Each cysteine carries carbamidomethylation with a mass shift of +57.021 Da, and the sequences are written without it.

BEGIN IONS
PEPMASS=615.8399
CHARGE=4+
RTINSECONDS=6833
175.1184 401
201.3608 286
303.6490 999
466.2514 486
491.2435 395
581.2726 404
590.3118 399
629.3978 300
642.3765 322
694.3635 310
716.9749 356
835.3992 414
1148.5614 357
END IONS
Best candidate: KASLLELTVAGTKEAINMVESGAK
Reliability: weak
Fragment assignments: 491.2435 (y5), 590.3118 (y6), 642.3765 (b6), 835.3992 (y8), 1148.5614 (y11)

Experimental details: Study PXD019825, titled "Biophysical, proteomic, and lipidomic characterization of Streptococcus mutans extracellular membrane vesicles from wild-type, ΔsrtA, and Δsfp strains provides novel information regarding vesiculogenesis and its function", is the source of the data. The biological source of the sample is Streptococcus mutans serotype C. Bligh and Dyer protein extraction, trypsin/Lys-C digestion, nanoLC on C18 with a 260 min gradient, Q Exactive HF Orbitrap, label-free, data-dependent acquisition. The sample: material: cytoplasmic membrane; medium: Terleckyj defined medium; genotype: srtA deletion. Proteins were cut into peptides with trypsin. Mass spectrometer: Q Exactive HF.